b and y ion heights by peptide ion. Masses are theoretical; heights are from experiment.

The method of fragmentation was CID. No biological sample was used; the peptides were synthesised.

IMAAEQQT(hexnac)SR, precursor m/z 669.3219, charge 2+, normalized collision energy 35
245.132 = 0.850 = b2+
262.151 = 0.230 = y2+
316.169 = 0.570 = b3+
387.206 = 0.380 = b4+
411.701 = 0.040 = y5++
476.223 = 0.100 = y6++
511.741 = 0.470 = y7++
516.249 = 0.580 = b5+
547.260 = 0.590 = y8++
566.278 = 1.000 = y3+
612.780 = 0.240 = y9++
644.307 = 0.310 = b6+
694.337 = 0.320 = y4+
772.366 = 0.570 = b7+
822.395 = 0.350 = y5+
951.438 = 0.500 = y6+
1022.475 = 0.280 = y7+
1076.493 = 0.040 = b8+
1093.512 = 0.530 = y8+
1163.525 = 0.040 = b9+

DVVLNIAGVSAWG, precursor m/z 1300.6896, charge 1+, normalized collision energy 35
541.298 = 0.010 = b5+
647.315 = 0.050 = y7+
654.382 = 0.040 = b6+
725.419 = 0.040 = b7+
782.441 = 0.040 = b8+
874.442 = 0.020 = y9+
881.509 = 0.660 = b9+
968.541 = 0.100 = b10+
987.526 = 0.020 = y10+
1039.578 = 0.180 = b11+
1086.594 = 0.020 = y11+
1225.658 = 1.000 = b12+

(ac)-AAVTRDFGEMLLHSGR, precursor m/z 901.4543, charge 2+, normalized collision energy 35
284.160 = 0.050 = b3+
319.172 = 0.090 = y3+
385.208 = 0.070 = b4+
456.231 = 0.190 = y4+
471.745 = 0.030 = y8++
495.238 = 0.020 = b9++
541.309 = 0.130 = b5+
560.758 = 0.050 = b10++
569.315 = 0.210 = y5+
573.790 = 0.030 = y10++
617.300 = 0.020 = b11++
631.303 = 0.020 = y11++
656.336 = 0.820 = b6+
673.842 = 0.030 = b12++
682.399 = 0.150 = y6+
709.354 = 0.050 = y12++
742.372 = 0.160 = b13++
759.878 = 0.060 = y13++
785.888 = 0.190 = b14++
803.405 = 0.070 = b7+
809.412 = 0.080 = y14++
813.440 = 0.690 = y7+
814.398 = 0.320 = b15++
844.930 = 0.090 = y15++
860.426 = 0.100 = b8+
942.483 = 0.110 = y8+
989.469 = 0.690 = b9+
999.504 = 0.270 = y9+
1120.509 = 0.190 = b10+
1146.572 = 1.000 = y10+
1233.593 = 0.300 = b11+
1261.599 = 0.370 = y11+
1346.677 = 0.640 = b12+
1483.736 = 0.070 = b13+
1570.768 = 0.010 = b14+
1627.790 = 0.130 = b15+

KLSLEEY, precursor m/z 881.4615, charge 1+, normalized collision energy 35
311.124 = 0.040 = y2+
329.218 = 0.050 = b3+
440.166 = 0.140 = y3+
442.302 = 0.190 = b4+
553.250 = 0.210 = y4+
571.345 = 0.530 = b5+
640.282 = 0.070 = y5+
700.388 = 1.000 = b6+
753.367 = 0.110 = y6+

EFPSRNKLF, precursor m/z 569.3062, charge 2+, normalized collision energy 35
166.086 = 0.050 = y1+
277.118 = 0.030 = b2+
279.170 = 0.100 = y2+
407.265 = 0.010 = y3+
430.225 = 0.020 = b7++
431.251 = 0.050 = y7++
461.203 = 0.500 = b4+
486.767 = 1.000 = b8++
504.785 = 0.030 = y8++
521.308 = 0.010 = y4+
677.409 = 0.010 = y5+
731.347 = 0.020 = b6+
859.442 = 0.200 = b7+
861.494 = 0.020 = y7+
972.526 = 0.140 = b8+

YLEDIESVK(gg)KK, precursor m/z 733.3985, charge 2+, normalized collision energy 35
275.208 = 0.060 = y2+
277.155 = 0.260 = b2+
352.227 = 0.030 = y5++
406.197 = 0.100 = b3+
416.748 = 0.030 = y6++
473.290 = 0.140 = y7++
517.346 = 0.380 = y3+
521.224 = 0.440 = b4+
530.803 = 0.310 = y8++
595.325 = 1.000 = y9++
616.414 = 0.190 = y4+
634.308 = 0.140 = b5+
651.867 = 0.480 = y10++
660.346 = 0.050 = b10++
703.446 = 0.960 = y5+
763.351 = 0.140 = b6+
832.489 = 0.950 = y6+
850.383 = 0.020 = b7+
945.573 = 0.500 = y7+
949.451 = 0.030 = b8+
1060.600 = 0.550 = y8+
1189.642 = 0.530 = y9+
1191.589 = 0.120 = b9+
1319.684 = 0.130 = b10+

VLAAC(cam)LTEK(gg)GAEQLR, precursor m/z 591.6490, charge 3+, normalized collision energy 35
213.160 = 0.080 = b2+
284.197 = 0.020 = b3+
288.203 = 0.010 = y2+
355.234 = 0.020 = b4+
416.262 = 0.030 = y3+
458.254 = 0.050 = y7++
515.265 = 0.030 = b5+
522.775 = 0.050 = y8++
545.304 = 0.050 = y4+
550.792 = 0.040 = b9++
573.299 = 0.140 = y9++
579.303 = 0.090 = b10++
614.821 = 0.010 = b11++
616.341 = 0.040 = y5+
628.349 = 0.030 = b6+
629.841 = 0.040 = y10++
673.363 = 0.080 = y6+
679.343 = 0.020 = b12++
709.856 = 0.080 = y11++
729.396 = 0.030 = b7+
743.372 = 0.010 = b13++
745.375 = 0.210 = y12++
780.894 = 1.000 = y13++
799.914 = 0.010 = b14++
837.436 = 0.130 = y14++
858.439 = 0.010 = b8+

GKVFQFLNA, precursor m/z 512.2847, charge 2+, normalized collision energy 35
186.124 = 0.160 = b2+
204.098 = 0.400 = y2+
285.192 = 0.060 = b3+
317.182 = 0.160 = y3+
354.197 = 0.030 = b6++
410.739 = 0.070 = b7++
432.261 = 0.340 = b4+
464.250 = 0.680 = y4+
467.761 = 0.470 = b8++
483.774 = 0.020 = y8++
560.319 = 0.650 = b5+
592.309 = 0.280 = y5+
707.388 = 0.250 = b6+
739.377 = 0.110 = y6+
820.472 = 1.000 = b7+
838.446 = 0.130 = y7+
934.515 = 0.050 = b8+

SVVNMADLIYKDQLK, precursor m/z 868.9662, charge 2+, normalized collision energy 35
260.197 = 0.020 = y2+
286.176 = 0.030 = b3+
388.255 = 0.100 = y3+
400.219 = 0.070 = b4+
454.266 = 0.010 = y7++
503.282 = 0.240 = y4+
510.808 = 0.030 = y8++
531.260 = 0.190 = b5+
568.322 = 0.060 = y9++
602.297 = 0.050 = b6+
603.840 = 0.020 = y10++
617.829 = 0.030 = b11++
631.377 = 0.290 = y5+
669.360 = 0.150 = y11++
675.342 = 0.070 = b12++
717.324 = 0.160 = b7+
726.382 = 0.430 = y12++
739.371 = 0.060 = b13++
775.916 = 1.000 = y13++
794.441 = 0.990 = y6+
795.913 = 0.410 = b14++
825.450 = 0.070 = y14++
830.408 = 0.100 = b8+
907.525 = 0.390 = y7+
943.492 = 0.130 = b9+
1020.609 = 0.600 = y8+
1106.555 = 0.040 = b10+
1135.636 = 0.360 = y9+
1206.673 = 0.560 = y10+
1234.650 = 0.030 = b11+
1337.713 = 0.160 = y11+
1349.677 = 0.240 = b12+
1451.756 = 0.160 = y12+
1477.736 = 0.090 = b13+
1550.825 = 0.050 = y13+
1590.820 = 0.110 = b14+

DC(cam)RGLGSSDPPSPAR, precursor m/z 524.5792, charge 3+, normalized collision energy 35
175.119 = 0.010 = y1+
264.150 = 0.030 = y5++
312.677 = 1.000 = y6++
343.209 = 0.030 = y3+
370.190 = 0.070 = y7++
373.666 = 0.020 = b7++
413.706 = 0.010 = y8++
417.182 = 0.040 = b8++
430.241 = 0.040 = y4+
432.166 = 0.010 = b3+
457.222 = 0.030 = y9++
474.696 = 0.560 = b9++
485.733 = 0.050 = y10++
489.187 = 0.070 = b4+
527.294 = 0.020 = y5+
570.786 = 0.010 = y12++
571.748 = 0.020 = b11++
602.271 = 0.050 = b5+
615.264 = 0.020 = b12++
624.346 = 0.450 = y6+
648.836 = 0.020 = y13++
659.293 = 0.020 = b6+
663.791 = 0.030 = b13++
699.309 = 0.020 = b14++
728.852 = 0.030 = y14++
739.373 = 0.030 = y7+
746.325 = 0.020 = b7+
826.405 = 0.010 = y8+
833.357 = 0.050 = b8+
948.384 = 0.370 = b9+

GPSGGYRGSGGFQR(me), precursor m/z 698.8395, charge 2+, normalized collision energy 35
242.114 = 0.050 = b3+
299.135 = 0.030 = b4+
317.193 = 0.030 = y2+
338.164 = 0.040 = b7++
356.156 = 0.030 = b5+
438.702 = 0.020 = b10++
439.733 = 0.070 = y8++
464.262 = 0.040 = y3+
519.220 = 0.070 = b6+
521.283 = 0.120 = y4+
540.747 = 0.080 = b12++
549.776 = 0.120 = y10++
578.305 = 0.480 = y5+
604.776 = 0.250 = b13++
621.802 = 0.260 = y12++
665.337 = 0.200 = y6+
670.329 = 0.450 = y13++
675.321 = 0.530 = b7+
722.358 = 1.000 = y7+
732.342 = 0.050 = b8+
819.374 = 0.120 = b9+
876.396 = 0.100 = b10+
878.459 = 0.010 = y8+
933.417 = 0.140 = b11+
1041.522 = 0.010 = y9+
1080.486 = 0.430 = b12+
1098.544 = 0.040 = y10+
1155.565 = 0.020 = y11+
1208.544 = 0.810 = b13+

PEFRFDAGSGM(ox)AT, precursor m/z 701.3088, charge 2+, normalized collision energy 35
227.103 = 0.040 = b2+
338.138 = 0.020 = y3+
374.171 = 0.030 = b3+
395.159 = 0.020 = y4+
460.717 = 0.010 = b8++
482.192 = 0.030 = y5+
504.233 = 0.020 = b9++
514.727 = 0.020 = y10++
530.272 = 0.100 = b4+
532.743 = 0.130 = b10++
539.213 = 0.080 = y6+
588.261 = 0.110 = y11++
606.261 = 0.420 = b11++
610.250 = 0.420 = y7+
641.780 = 1.000 = b12++
652.782 = 0.020 = y12++
677.341 = 0.100 = b5+
725.277 = 0.030 = y8+
792.367 = 0.330 = b6+
863.405 = 0.280 = b7+
872.345 = 0.050 = y9+
920.426 = 0.120 = b8+
1007.458 = 0.170 = b9+
1028.447 = 0.030 = y10+
1064.480 = 0.100 = b10+
1175.515 = 0.090 = y11+
1211.515 = 0.050 = b11+
1282.552 = 0.020 = b12+

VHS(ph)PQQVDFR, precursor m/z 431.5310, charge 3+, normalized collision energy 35
175.119 = 0.080 = y1+
202.570 = 0.020 = b3++
219.111 = 0.030 = y3++
237.135 = 0.030 = b2+
268.645 = 0.110 = y4++
315.126 = 0.740 = b5++
322.187 = 1.000 = y2+
332.674 = 0.340 = y5++
379.155 = 0.880 = b6++
396.704 = 0.050 = y6++
404.133 = 0.110 = b3+
437.214 = 0.400 = y3+
445.230 = 0.090 = y7++
486.203 = 0.190 = b8++
528.729 = 0.020 = y8++
536.283 = 0.720 = y4+
559.737 = 0.030 = b9++
597.259 = 0.020 = y9++
629.244 = 0.330 = b5+
664.341 = 0.370 = y5+
757.303 = 0.120 = b6+